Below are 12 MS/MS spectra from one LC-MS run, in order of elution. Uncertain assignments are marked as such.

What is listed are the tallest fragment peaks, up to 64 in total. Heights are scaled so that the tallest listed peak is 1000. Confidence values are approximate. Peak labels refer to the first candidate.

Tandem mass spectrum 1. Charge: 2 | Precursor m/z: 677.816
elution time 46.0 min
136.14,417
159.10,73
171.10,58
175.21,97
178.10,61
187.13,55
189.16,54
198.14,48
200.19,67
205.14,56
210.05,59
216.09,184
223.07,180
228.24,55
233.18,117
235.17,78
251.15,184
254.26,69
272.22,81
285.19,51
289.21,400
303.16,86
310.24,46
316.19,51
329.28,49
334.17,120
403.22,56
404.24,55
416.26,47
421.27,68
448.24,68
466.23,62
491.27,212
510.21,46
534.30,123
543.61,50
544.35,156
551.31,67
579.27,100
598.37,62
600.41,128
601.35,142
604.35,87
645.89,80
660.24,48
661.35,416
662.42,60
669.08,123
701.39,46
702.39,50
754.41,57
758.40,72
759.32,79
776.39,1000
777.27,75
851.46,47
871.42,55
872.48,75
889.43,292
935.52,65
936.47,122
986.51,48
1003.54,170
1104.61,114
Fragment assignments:
y1 175.21
a2 223.07
b2-H2O 233.18
b2 251.15
y2-NH3 272.22
y2 289.21
b3-H2O 334.17
y3 404.24
b4-H2O 448.24
b4 466.23
y4 491.27
a5 551.31
b5 579.27
y5 604.35
y6 661.35
y6 M+1 662.42
prec-H2O++ 669.08
y7-H2O 758.40
y7-NH3 759.32
y7 776.39
y7 M+1 777.27
y8-H2O 871.42
y8-NH3 872.48
y8 889.43
y9-NH3 986.51
y9 1003.54
y10 1104.61
Call: YSTNLN[Deamidated]GLSDNR - almost certain, 99%
Calculated monoisotopic mass: 1353.6161 Da
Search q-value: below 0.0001
Organism: Salmonella phage

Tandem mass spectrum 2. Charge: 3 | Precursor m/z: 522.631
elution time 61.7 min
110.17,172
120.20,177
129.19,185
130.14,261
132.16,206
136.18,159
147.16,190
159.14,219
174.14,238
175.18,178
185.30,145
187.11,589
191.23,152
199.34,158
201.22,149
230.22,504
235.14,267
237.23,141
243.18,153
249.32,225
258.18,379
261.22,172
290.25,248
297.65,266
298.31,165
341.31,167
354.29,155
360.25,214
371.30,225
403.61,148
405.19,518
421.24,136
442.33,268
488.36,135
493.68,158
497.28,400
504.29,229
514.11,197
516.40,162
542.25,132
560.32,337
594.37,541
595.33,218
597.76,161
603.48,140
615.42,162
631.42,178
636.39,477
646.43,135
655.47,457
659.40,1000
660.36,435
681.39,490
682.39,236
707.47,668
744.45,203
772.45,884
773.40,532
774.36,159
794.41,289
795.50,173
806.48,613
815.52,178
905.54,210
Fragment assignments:
immonium H 110.17
immonium F 120.20
y1-NH3 130.14
y1 147.16
b3++ 230.22
y2-H2O 243.18
y4++ 249.32
y2 261.22
y6++ 341.31
y3 360.25
y4 497.28
y9++ 504.29
b4-H2O 542.25
b4 560.32
y5 594.37
y5 M+1 595.33
a5 631.42
b5 659.40
b5 M+1 660.36
y6 681.39
y6 M+1 682.39
b6 772.45
b6 M+1 773.40
y7 794.41
y7 M+1 795.50
Call: [Delta:H(2)C(2)]-ERFTVLISPHVNK - about even, 45%; alternatively none of these - about even, 55%

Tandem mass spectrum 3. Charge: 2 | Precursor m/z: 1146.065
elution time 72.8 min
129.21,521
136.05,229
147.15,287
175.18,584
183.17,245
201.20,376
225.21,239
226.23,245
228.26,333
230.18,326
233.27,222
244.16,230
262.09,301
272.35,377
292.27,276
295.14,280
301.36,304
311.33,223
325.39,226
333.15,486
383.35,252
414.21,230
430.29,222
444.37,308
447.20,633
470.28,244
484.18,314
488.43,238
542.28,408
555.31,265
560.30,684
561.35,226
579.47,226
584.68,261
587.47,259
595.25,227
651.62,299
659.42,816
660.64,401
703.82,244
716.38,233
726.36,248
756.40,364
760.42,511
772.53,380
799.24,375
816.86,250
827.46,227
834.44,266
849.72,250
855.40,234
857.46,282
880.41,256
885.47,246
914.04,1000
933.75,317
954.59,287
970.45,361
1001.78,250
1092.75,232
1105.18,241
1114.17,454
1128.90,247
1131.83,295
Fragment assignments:
y1-H2O 129.21
immonium Y 136.05
y1 147.15
b2-H2O 183.17
b2 201.20
y2-H2O 244.16
y2 262.09
y3 333.15
y4-NH3 430.29
y4 447.20
y5 560.30
y5 M+1 561.35
y6 659.42
b12++ 703.82
b6 756.40
b13++ 760.42
y7 772.53
b14++ 816.86
a7 827.46
b7 855.40
y8 885.47
y16++ 914.04
b8 970.45
Call: AEYTPH[Carbamidomethyl]VDTGDYIIVLNADK - more likely than not, 75%; alternatively none of these - less likely, 25%

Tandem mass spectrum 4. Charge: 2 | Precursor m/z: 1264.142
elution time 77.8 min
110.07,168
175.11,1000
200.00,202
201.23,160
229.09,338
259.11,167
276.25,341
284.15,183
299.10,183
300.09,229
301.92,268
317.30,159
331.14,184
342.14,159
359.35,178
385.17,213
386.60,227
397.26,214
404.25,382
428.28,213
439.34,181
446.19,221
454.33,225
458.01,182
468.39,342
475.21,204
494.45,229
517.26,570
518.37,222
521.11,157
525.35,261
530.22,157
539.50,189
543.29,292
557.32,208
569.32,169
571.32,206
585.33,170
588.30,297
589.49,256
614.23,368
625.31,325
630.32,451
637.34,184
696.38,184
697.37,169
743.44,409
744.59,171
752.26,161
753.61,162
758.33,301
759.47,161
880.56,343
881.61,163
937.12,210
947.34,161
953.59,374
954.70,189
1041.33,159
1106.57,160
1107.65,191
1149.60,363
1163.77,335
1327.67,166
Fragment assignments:
immonium H 110.07
y1 175.11
b2 229.09
y2-NH3 259.11
y2 276.25
b3 300.09
y3 404.25
b4 428.28
y4 517.26
y4 M+1 518.37
b5-NH3 571.32
b5 588.30
y5 630.32
y6 743.44
y6 M+1 744.59
b7 758.33
b7 M+1 759.47
y7 880.56
y7 M+1 881.61
y9 1106.57
y20++ 1149.60
y10 1163.77
Call: DLAQC[Carbamidomethyl]VAISNQYGPEHLIIQTR with an M+1 precursor - almost certain, 99%
Calculated monoisotopic mass: 2525.2697 Da
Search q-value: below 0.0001

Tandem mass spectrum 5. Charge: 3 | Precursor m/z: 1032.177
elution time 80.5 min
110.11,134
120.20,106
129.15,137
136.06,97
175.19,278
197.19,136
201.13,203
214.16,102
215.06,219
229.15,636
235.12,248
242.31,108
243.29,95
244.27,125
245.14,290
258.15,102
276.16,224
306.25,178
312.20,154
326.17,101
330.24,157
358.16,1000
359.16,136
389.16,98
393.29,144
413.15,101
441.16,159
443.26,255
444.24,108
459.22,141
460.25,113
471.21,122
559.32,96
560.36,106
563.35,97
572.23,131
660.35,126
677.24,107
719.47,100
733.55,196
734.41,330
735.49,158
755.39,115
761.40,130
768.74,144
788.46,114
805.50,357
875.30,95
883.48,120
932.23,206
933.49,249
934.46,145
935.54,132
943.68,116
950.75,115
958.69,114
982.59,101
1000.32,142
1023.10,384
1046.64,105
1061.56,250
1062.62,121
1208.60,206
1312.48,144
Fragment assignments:
immonium H 110.11
immonium F 120.20
immonium Y 136.06
y1 175.19
y3++ 197.19
a2 201.13
b2 229.15
b3 358.16
b3 M+1 359.16
y3 393.29
a4 443.26
b4 471.21
y5 563.35
b5 572.23
y6-NH3 660.35
b13++ 733.55
y7 734.41
y7 M+1 735.49
b7 or y8-NH3 788.46
y8 805.50
y15++ 883.48
y16++ 932.23
y9 933.49
y9 M+1 934.46
b16++ 943.68
y17++ 982.59
y18++ 1046.64
y10 1061.56
y10 M+1 1062.62
y11 1208.60
y23++ 1312.48
Call: IDEITTDVDKTPHAWYFQQAGNGIFAR with an M+1 precursor - almost certain, 99%
Calculated monoisotopic mass: 3092.4992 Da
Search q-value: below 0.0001

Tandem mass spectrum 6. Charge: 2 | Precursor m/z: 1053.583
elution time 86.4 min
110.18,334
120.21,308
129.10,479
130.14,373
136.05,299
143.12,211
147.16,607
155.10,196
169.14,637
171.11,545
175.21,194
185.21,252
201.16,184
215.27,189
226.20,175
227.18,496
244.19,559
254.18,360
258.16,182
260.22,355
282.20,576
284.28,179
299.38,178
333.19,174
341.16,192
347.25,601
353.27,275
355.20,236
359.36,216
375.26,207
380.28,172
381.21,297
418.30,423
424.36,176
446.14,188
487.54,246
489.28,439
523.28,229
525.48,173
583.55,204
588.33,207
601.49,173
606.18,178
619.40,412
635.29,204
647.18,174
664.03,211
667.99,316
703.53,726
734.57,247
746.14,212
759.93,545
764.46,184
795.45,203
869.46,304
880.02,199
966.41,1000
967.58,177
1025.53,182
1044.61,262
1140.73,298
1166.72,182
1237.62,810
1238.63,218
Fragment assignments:
immonium F 120.21
y1-H2O 129.10
immonium Y 136.05
y1 147.16
b2-H2O 226.20
b2-NH3 227.18
b2 244.19
y2 260.22
b3 341.16
y3 347.25
y4 418.30
y5 489.28
y6 588.33
b11++ or y13-H2O++ 619.40
b12++ 667.99
b13++ 703.53
b14++ 759.93
b6 764.46
y9 869.46
b8 966.41
b8 M+1 967.58
a9 1025.53
prec-H2O++ 1044.61
y12 1140.73
b10 1166.72
b11 1237.62
b11 M+1 1238.63
Call: SRPYLFSN[Deamidated]SLAPAIVAASIK - more likely than not, 80%; alternatively SRPYLFSN[Deamidated]SLAPAIVAASLK - less likely, 20%

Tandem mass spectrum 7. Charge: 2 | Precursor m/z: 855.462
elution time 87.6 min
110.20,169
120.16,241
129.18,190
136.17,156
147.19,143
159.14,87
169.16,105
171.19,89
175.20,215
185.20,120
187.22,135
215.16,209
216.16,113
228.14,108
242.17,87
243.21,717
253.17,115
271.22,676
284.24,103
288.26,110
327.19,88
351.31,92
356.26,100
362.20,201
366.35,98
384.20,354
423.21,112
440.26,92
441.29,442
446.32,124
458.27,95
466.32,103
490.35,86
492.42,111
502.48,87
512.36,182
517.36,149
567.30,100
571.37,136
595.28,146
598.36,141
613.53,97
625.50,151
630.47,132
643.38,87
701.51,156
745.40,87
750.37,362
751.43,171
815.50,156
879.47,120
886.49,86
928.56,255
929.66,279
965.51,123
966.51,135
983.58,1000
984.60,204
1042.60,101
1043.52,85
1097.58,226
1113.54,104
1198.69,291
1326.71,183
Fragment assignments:
y1 175.20
a2 243.21
b2-H2O 253.17
b2 271.22
y2 288.26
a3 356.26
b3 384.20
b4-H2O 423.21
b4 441.29
y4 446.32
y10++ 492.42
b5 512.36
y5 517.36
b6-H2O 595.28
y6 630.47
y7 701.51
y8 815.50
y9 886.49
y10 983.58
y10 M+1 984.60
y11 1097.58
y12 1198.69
y14 1326.71
Call: [Acetyl]-DLLGATNPANALAGTLR - highly likely, 85%; alternatively none of these - less likely, 15%
Calculated monoisotopic mass: 1708.9108 Da
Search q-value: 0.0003

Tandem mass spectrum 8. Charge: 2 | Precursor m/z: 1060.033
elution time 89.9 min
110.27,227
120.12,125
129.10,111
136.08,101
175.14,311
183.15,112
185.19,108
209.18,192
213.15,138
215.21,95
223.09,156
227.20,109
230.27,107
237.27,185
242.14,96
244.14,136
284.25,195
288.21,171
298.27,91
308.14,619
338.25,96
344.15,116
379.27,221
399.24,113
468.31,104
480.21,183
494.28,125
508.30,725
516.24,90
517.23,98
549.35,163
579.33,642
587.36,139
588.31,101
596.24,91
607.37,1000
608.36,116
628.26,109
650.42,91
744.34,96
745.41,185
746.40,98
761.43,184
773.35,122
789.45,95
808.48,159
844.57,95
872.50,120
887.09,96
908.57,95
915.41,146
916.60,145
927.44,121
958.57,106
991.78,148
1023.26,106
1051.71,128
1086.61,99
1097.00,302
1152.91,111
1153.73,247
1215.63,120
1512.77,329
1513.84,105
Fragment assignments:
immonium F 120.12
immonium Y 136.08
y1 175.14
y2 288.21
b2 308.14
b3 379.27
y3-NH3 399.24
a4 480.21
b4 508.30
y4 or b9++ 517.23
a5 579.33
b5 607.37
a7 789.45
y7 808.48
y9 1086.61
y10 1215.63
y13 1512.77
y13 M+1 1513.84
Call: [Carbamidomethyl]-IHAEVPLSEMFGYATQLR - about even, 40%; alternatively IH[Carbamidomethyl]AEVPLSEMFGYATQLR - less likely, 35%; alternatively none of these - less likely, 25%

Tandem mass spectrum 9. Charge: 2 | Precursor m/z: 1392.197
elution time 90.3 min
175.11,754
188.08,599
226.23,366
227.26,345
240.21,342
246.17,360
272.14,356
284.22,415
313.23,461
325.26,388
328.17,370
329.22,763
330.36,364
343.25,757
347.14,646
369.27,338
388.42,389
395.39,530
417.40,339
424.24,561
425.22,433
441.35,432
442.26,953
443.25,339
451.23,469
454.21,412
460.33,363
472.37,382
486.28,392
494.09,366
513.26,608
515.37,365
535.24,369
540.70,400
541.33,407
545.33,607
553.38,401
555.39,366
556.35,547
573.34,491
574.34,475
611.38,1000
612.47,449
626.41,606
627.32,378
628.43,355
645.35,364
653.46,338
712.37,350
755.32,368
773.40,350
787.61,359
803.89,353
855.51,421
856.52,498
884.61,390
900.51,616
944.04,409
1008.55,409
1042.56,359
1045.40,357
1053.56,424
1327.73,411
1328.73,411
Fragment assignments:
b2 246.17
y2 284.22
b3 347.14
b4-H2O 442.26
b4-H2O M+1 443.25
b4 460.33
b5-H2O 555.39
b5-NH3 556.35
b5 573.34
y5 611.38
y5 M+1 612.47
b6-H2O 626.41
y7 855.51
b8 900.51
b12 1327.73
b12 M+1 1328.73
Call: MNTILAQQIANEGGVEAWMIAQQHK with an M+2 precursor - highly likely, 85%; alternatively none of these - less likely, 15%
Calculated monoisotopic mass: 2780.3738 Da
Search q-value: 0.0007

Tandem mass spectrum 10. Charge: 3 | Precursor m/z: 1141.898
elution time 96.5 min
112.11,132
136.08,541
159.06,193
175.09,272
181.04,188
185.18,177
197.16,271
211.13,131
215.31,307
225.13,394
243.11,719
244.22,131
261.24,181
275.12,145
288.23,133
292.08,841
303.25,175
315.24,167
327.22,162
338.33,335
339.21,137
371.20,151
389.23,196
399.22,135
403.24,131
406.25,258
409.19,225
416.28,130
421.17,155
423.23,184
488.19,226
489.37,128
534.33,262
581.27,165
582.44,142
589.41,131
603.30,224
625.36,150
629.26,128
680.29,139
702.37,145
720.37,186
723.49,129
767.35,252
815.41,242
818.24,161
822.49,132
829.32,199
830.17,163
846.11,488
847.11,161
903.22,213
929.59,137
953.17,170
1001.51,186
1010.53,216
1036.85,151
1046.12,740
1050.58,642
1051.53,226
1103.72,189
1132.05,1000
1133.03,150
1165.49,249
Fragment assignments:
immonium Y 136.08
immonium W 159.06
y1 175.09
a2 215.31
b2-H2O 225.13
b2 243.11
y2 338.33
b3 406.25
b4 534.33
y5 581.27
y6 680.29
b5-H2O 702.37
b5 720.37
y7 767.35
y15++ 818.24
y16++ 846.11
y17++ 903.22
y19++ 1010.53
y20++ 1046.12
y10 1050.58
y10 M+1 1051.53
y22++ 1132.05
y11 1165.49
Call: LEYQWTNNIGNANTIGTRPDN[Deamidated]GLLSVGVSYR - highly likely, 85%; alternatively none of these - less likely, 15%
Calculated monoisotopic mass: 3422.6855 Da

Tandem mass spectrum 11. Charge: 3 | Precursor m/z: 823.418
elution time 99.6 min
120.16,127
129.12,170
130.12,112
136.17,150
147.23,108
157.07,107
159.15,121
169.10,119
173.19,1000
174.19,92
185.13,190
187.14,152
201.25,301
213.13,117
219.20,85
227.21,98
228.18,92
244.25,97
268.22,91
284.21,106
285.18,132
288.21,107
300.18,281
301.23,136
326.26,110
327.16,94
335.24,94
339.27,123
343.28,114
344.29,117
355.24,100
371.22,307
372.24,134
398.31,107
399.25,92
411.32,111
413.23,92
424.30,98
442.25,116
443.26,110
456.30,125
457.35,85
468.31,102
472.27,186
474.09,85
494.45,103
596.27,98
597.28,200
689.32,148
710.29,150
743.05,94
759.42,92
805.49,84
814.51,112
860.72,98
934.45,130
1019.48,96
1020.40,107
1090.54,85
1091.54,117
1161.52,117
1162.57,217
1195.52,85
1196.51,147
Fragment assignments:
y1-H2O 129.12
immonium Y 136.17
y1 147.23
immonium W 159.15
a2 173.19
b2 201.25
b3 288.21
y3 335.24
b4-H2O 371.22
y4 472.27
y7 814.51
y9-H2O or y19++ 1090.54
y9-NH3 1091.54
y10 1195.52
Call: TVSTGQWSVLLVSYMNDIHSTK with an M+2 precursor - highly likely, 85%; alternatively none of these - less likely, 15%
Calculated monoisotopic mass: 2465.2261 Da
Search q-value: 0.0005
Organism: Salmonella phage

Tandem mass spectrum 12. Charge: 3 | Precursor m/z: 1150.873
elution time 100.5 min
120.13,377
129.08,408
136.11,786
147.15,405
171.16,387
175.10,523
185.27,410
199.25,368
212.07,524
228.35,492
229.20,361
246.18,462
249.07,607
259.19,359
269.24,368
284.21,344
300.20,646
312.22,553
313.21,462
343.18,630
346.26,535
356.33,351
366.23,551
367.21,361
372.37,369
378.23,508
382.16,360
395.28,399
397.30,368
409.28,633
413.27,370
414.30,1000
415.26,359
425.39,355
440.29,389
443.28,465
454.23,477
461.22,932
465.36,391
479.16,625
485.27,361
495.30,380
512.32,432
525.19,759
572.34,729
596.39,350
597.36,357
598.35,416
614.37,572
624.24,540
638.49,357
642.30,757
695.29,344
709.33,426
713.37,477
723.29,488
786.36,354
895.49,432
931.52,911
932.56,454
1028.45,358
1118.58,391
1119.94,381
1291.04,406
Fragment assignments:
immonium F 120.13
immonium Y 136.11
y1 147.15
a2 249.07
y3 409.28
b4 479.16
y4 572.34
b5 642.30
y6 786.36
y18++ 1028.45
y23++ 1291.04
Call: EFSDYVQPNMALAN[Deamidated]GSIDANLFQHTLYFDK with an M+1 precursor - more likely than not, 70%; alternatively EFSDYVQPNMALANGSIDAN[Deamidated]LFQHTLYFDK with an M+1 precursor - less likely, 10%; alternatively EFSDYVQPN[Deamidated]MALANGSIDANLFQHTLYFDK with an M+1 precursor - less likely, 5%; alternatively none of these - less likely, 15%

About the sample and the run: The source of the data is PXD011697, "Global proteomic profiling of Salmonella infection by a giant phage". Material from Salmonella phage SPN3US was analysed. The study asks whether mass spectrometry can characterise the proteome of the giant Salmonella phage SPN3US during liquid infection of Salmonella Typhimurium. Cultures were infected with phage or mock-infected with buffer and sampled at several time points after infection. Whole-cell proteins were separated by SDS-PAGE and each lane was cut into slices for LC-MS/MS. The protease used was trypsin. Recorded on Orbitrap Fusion Lumos. Expect fragment mass errors of up to 0.5 m/z.